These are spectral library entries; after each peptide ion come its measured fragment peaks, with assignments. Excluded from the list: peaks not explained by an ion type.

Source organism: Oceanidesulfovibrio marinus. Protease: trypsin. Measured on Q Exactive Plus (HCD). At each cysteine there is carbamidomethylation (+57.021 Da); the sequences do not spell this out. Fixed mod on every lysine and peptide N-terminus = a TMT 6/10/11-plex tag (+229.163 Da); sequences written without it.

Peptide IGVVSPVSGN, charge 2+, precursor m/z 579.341
BEGIN PEAKS
230.170 : 100 (cleaved tag)
343.253 : 89 (b1)
315.259 : 49 (a1)
133.061 : 30 (y1)
685.443 : 23 (b5)
598.412 : 12 (b4)
499.344 : 10 (b3)
173.055 : 10 (y2-NH3)
277.114 : 10 (y3)
667.434 : 9 (b5-H2O)
190.082 : 9 (y2)
END PEAKS
P(correct): 98%

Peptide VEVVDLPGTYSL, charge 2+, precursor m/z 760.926
BEGIN PEAKS
771.444 : 100 (b5)
884.528 : 100 (b6)
136.076 : 73 (imm(Y))
238.118 : 56 (int PGT-H2O)
256.129 : 26 (int PGT)
637.318 : 22 (y6)
219.134 : 20 (y2)
557.349 : 17 (b3)
155.081 : 15 (int PG)
251.102 : 15 (int YS)
1121.639 : 13 (b9-H2O)
656.417 : 12 (b4)
458.280 : 10 (b2)
223.107 : 8 (int YS-CO)
230.170 : 8 (cleaved tag)
506.223 : 7 (int PGTYS)
1038.601 : 6 (b8)
419.192 : 6 (int PGTY)
329.238 : 6 (b1)
1139.650 : 6 (b9)
856.536 : 6 (a6)
132.102 : 6 (y1)
382.196 : 5 (y3)
619.308 : 5 (y6-H2O)
END PEAKS
P(correct): 99%

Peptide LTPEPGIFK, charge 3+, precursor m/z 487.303
BEGIN PEAKS
523.344 : 100 (y2)
670.397 : 56 (b4)
376.275 : 56 (y1)
230.170 : 49 (cleaved tag)
444.302 : 46 (b2)
343.254 : 38 (b1)
824.470 : 29 (b6)
120.081 : 29 (imm(F))
693.450 : 21 (y4)
642.402 : 17 (a4)
395.754 : 16 (y5^2)
102.055 : 12 (imm(E))
636.428 : 11 (y3)
END PEAKS
P(correct): 99%

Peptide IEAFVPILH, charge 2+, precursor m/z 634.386
BEGIN PEAKS
156.077 : 100 (y1)
789.470 : 53 (b5)
690.401 : 36 (b4)
269.160 : 33 (y2)
110.071 : 31 (imm(H))
230.170 : 25 (cleaved tag)
999.607 : 11 (b7)
120.081 : 10 (imm(F))
543.333 : 10 (b3)
211.144 : 10 (int PI)
183.149 : 9 (int PI-CO)
479.296 : 7 (y4)
251.150 : 6 (y2-H2O)
886.527 : 6 (b6)
343.253 : 5 (b1)
END PEAKS
P(correct): 98%

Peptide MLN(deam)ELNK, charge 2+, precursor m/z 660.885
BEGIN PEAKS
589.321 : 100 (b3)
230.170 : 94 (cleaved tag)
732.443 : 87 (y4)
376.275 : 70 (y1)
361.210 : 47 (b1)
847.472 : 26 (y5)
474.294 : 25 (b2)
603.406 : 15 (y3)
960.554 : 13 (y6)
718.365 : 12 (b4)
490.317 : 12 (y2)
333.215 : 11 (a1)
END PEAKS
P(correct): 99%